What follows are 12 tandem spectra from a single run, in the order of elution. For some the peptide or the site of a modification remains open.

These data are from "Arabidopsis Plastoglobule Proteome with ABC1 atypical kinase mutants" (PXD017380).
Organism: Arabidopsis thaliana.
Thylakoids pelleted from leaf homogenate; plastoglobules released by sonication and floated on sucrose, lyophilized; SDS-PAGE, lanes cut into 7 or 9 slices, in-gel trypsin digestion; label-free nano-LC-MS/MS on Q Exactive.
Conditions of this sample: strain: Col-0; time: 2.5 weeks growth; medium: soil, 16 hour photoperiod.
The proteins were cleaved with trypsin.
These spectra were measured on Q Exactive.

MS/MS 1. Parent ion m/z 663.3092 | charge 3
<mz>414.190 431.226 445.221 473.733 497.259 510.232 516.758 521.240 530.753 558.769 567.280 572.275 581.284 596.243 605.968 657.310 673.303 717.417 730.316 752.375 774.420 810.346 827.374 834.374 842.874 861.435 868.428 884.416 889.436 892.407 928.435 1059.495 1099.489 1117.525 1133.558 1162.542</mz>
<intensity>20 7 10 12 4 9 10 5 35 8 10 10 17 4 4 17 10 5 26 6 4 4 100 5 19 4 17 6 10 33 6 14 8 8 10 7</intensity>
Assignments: {"510.232": "y4+", "673.303": "y5+ +Y", "730.316": "y6+ +G", "827.374": "y7+ +P", "414.190": "y7++", "1099.489": "y10+ +GNT", "842.874": "y14++", "892.407": "y15++ +V", "752.375": "b6+", "889.436": "b7+ +H", "445.221": "b7++", "473.733": "b8++ +G", "530.753": "b9++ +N", "581.284": "b10++ +T", "810.346": "y7-NH3+", "834.374": "y14-NH3++", "928.435": "b8-H2O+", "572.275": "b10-H2O++", "861.435": "a7+", "657.310": "p-H2O+++"}
Putative peptide: GFVYREHGNTPGYYDGR
P(correct): 99%
Modifications: none
Precursor mass error: +4.3 ppm
Intensity explained: 75%
Backbone bonds with an ion: 10 of 16
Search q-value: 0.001
Specificity: one end was not made by the enzyme

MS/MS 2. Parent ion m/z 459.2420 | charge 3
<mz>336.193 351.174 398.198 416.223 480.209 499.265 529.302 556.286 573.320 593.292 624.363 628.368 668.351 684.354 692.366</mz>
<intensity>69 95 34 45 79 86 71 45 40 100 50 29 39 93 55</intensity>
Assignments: {"351.174": "y3+ +GM[Oxidation]K", "480.209": "y4+ +E", "593.292": "y5+ +I", "692.366": "y6+ +V", "499.265": "b4+", "556.286": "b5+ +G", "684.354": "b6+ +Q", "628.368": "y6-CH4SO+"}
Putative peptide: H[Oxidation]VVFGQVIEGM[Oxidation]K
P(correct): 70%

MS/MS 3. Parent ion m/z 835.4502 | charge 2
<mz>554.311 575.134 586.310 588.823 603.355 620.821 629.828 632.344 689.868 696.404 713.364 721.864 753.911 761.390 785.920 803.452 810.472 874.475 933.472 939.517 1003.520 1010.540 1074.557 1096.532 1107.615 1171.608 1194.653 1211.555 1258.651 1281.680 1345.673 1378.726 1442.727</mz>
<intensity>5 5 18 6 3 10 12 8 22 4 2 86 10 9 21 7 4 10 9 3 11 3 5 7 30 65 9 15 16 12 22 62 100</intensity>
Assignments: {"632.344": "y6+", "761.390": "y7+ +E", "874.475": "y8+ +L", "1003.520": "y9+ +E", "1074.557": "y10+ +A", "1171.608": "y11+ +P", "586.310": "y11++", "1258.651": "y12+ +S", "629.828": "y12++", "1345.673": "y13+ +S", "1442.727": "y14+ +P", "721.864": "y14++", "785.920": "y15++ +K", "620.821": "y12-H2O++"}
Putative peptide: VKPSSPAELESLMGPK
P(correct): 60%
Close rivals: VKPSSPAELEALM[Oxidation]GPK 30%

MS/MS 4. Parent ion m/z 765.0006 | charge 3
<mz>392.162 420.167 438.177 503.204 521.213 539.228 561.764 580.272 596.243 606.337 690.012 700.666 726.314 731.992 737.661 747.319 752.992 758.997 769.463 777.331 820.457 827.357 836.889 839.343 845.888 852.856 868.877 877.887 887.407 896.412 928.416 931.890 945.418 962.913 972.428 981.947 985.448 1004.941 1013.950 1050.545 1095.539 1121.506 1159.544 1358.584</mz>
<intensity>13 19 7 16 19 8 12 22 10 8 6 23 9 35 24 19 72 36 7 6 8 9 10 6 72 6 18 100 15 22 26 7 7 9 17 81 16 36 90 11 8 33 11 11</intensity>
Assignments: {"1159.544": "y8+", "580.272": "y8++", "877.887": "y13++", "928.416": "y14++ +T", "1013.950": "y16++ +GN", "438.177": "b4+", "539.228": "b5+ +T", "596.243": "b11++", "1004.941": "y16-H2O++", "420.167": "b4-H2O+", "521.213": "b5-H2O+", "839.343": "b8-NH3+", "747.319": "b13-NH3++", "758.997": "p-H2O+++"}
Putative peptide: EHGNTPGYYDGRYWTM[Dioxidation]WK
P(correct): 15%
Close rivals: EHGNTPGYYDGRYW[Dioxidation]TMWK 15%; EHGNTPGYYDGRYWTMW[Dioxidation]K 10%
The site of the modification is ambiguous.

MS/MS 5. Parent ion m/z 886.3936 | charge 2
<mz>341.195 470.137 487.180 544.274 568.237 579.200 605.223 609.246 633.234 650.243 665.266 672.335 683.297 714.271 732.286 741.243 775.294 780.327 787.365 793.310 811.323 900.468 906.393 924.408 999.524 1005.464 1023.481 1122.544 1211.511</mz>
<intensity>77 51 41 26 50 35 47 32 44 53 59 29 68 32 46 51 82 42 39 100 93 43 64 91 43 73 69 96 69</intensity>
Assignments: {"544.274": "y5+", "672.335": "y6+ +Q", "811.323": "y7+ +D[Cation:Al]", "924.408": "y8+ +I", "1023.481": "y9+ +V", "1122.544": "y10+ +V", "579.200": "b5+", "650.243": "b6+ +A", "793.310": "y7-H2O+", "906.393": "y8-H2O+", "1005.464": "y9-H2O+", "732.286": "b7-NH3+", "1211.511": "b11-NH3+"}
Putative peptide: YDDNAAVVIDQEGNPK with an aluminium ion in place of three protons (+23.958 Da); the site is not settled
P(correct): 40%

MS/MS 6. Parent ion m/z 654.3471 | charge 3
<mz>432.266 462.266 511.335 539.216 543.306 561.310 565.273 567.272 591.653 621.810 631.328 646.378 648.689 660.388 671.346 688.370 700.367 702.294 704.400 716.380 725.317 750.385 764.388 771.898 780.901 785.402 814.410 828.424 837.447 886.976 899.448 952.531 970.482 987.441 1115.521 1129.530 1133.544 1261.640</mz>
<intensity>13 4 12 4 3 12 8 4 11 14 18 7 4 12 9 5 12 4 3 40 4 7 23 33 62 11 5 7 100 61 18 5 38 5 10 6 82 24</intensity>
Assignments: {"432.266": "y3+ +WVK", "561.310": "y4+ +E", "785.402": "y6+ +SH", "899.448": "y7+ +N", "970.482": "y8+ +A", "1133.544": "y9+ +Y", "567.272": "y9++", "1261.640": "y10+ +K", "631.328": "y10++", "716.380": "y12++ +GL", "780.901": "y13++ +E", "837.447": "y14++ +L", "886.976": "y15++ +V", "591.653": "y15+++", "543.306": "y4-H2O+", "1115.521": "y9-H2O+", "771.898": "y13-H2O++", "828.424": "y14-H2O++"}
Putative peptide: STVLEGLKYANSHEWVK
P(correct): 99%
Modifications: none
Precursor mass error: +7.2 ppm
Intensity explained: 78%
Backbone bonds with an ion: 11 of 16
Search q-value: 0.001
Specificity: one end was not made by the enzyme

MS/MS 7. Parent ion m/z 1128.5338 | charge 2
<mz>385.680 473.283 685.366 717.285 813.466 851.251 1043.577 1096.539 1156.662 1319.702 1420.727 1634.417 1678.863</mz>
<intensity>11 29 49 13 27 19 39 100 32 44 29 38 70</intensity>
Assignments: {"473.283": "y4+", "685.366": "y6+ +PD", "813.466": "y7+ +K", "1043.577": "y9+ +MV", "1156.662": "y10+ +I", "1678.863": "y14+", "1096.539": "p-CH4SO++"}
Putative peptide: SM[Oxidation]EDVEETYIMVKPDGIQR
P(correct): 90%
Modifications: oxidation on M2
Precursor mass error: +3.6 ppm
Intensity explained: 69%
Backbone bonds with an ion: 6 of 18
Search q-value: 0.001
Specificity: one end was not made by the enzyme

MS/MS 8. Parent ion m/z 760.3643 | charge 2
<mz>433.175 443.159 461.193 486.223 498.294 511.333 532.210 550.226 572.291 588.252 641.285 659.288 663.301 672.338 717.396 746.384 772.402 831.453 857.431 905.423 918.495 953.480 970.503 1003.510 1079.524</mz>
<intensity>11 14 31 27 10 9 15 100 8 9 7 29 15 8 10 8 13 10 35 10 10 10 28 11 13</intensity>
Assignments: {"550.226": "y5+", "663.301": "y6+ +L", "498.294": "b5+", "672.338": "b6+ +C[Propionamide]", "857.431": "b8+ +GQ", "970.503": "b9+ +L", "486.223": "y5-CH4SO+", "532.210": "y5-H2O+", "953.480": "b9-NH3+"}
Putative peptide: VVIADC[Propionamide]GQLPM[Oxidation]SEA
P(correct): 35%

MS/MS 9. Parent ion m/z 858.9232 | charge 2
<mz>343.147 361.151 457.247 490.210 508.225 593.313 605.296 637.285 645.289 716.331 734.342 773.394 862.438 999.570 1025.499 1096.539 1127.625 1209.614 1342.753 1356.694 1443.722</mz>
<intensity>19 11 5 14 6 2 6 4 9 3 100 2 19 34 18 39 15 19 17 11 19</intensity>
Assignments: {"637.285": "y6+", "734.342": "y7+ +P", "862.438": "y8+ +K", "1025.499": "y9+ +Y", "1096.539": "y10+ +A", "1209.614": "y11+ +I", "1356.694": "y12+ +F", "1443.722": "y13+ +S", "361.151": "b3+ +C[Carbamidomethyl]IS", "508.225": "b4+ +F", "716.331": "y7-H2O+", "343.147": "b3-H2O+", "490.210": "b4-H2O+", "645.289": "internal-PPSFTD"}
Putative peptide: C[Carbamidomethyl]ISFIAYKPPSFTDA
P(correct): 99%
Modifications: carbamidomethylation on C1
Precursor mass error: +5.2 ppm
Intensity explained: 78%
Backbone bonds with an ion: 8 of 14
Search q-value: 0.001
Specificity: one end was not made by the enzyme

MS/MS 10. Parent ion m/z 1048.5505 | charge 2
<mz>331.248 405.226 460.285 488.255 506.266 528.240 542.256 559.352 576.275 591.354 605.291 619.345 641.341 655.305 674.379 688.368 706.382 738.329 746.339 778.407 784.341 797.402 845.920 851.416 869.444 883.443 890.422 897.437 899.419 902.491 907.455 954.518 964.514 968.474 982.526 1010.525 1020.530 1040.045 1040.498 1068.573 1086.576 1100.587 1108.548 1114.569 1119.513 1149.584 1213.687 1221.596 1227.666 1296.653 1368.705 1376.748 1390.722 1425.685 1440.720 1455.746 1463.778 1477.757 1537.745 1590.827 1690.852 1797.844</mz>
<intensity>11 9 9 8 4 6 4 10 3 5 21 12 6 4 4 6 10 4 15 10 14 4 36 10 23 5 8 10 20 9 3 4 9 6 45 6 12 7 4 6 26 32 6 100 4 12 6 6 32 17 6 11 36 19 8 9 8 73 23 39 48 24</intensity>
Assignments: {"460.285": "y4+", "559.352": "y5+ +V", "674.379": "y6+ +D", "902.491": "y8+ +LS[Formyl]", "1114.569": "y10+ +PD", "1227.666": "y11+ +L", "1390.722": "y12+ +Y", "1477.757": "y13+ +S", "1590.827": "y14+ +L", "506.266": "b4+", "619.345": "b5+ +L", "706.382": "b6+ +S", "869.444": "b7+ +Y", "982.526": "b8+ +L", "1537.745": "b13+", "883.443": "b15++ +VE", "488.255": "b4-H2O+", "688.368": "b6-H2O+", "851.416": "b7-H2O+", "964.514": "b8-H2O+", "591.354": "a5+", "1040.045": "p-NH3++"}
Putative peptide: KFETLSYLPDLS[Formyl]DVELAK
P(correct): 85%
Modifications: formylation on S12
Precursor mass error: +6.6 ppm
Intensity explained: 51%
Backbone bonds with an ion: 10 of 17
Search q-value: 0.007

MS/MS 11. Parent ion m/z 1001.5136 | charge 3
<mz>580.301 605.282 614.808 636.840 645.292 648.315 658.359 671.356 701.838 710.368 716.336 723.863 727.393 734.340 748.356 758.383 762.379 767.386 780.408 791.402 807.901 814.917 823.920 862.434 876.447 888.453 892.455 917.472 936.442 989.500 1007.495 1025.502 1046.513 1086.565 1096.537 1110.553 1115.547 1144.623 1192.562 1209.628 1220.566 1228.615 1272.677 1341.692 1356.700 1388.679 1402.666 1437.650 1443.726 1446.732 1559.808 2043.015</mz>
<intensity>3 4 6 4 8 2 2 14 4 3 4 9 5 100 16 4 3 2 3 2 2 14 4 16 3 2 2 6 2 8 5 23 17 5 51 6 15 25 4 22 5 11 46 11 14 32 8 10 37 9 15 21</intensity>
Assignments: {"734.340": "y7+", "862.434": "y8+ +K", "1025.502": "y9+ +Y", "1096.537": "y10+ +A", "1209.628": "y11+ +I", "1356.700": "y12+ +F", "1443.726": "y13+ +S", "1388.679": "y24++", "1144.623": "b10+", "1272.677": "b11+ +Q", "636.840": "b11++", "1446.732": "b12+ +C[Propionamide]", "723.863": "b12++", "1559.808": "b13+ +I", "780.408": "b13++", "823.920": "b14++ +S", "716.336": "y7-H2O+", "1007.495": "y9-H2O+", "814.917": "b14-H2O++", "888.453": "b15-H2O++", "645.292": "internal-PPSFTD"}
Putative peptide: IIGFDNTRQVQC[Propionamide]ISFIAYKPPSFTDA
P(correct): 40%

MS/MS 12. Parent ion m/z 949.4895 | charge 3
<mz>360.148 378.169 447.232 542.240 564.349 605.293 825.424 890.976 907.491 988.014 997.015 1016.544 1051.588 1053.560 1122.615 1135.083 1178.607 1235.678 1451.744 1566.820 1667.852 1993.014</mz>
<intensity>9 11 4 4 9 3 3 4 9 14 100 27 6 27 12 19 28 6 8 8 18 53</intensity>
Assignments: none made
Putative peptide: unassigned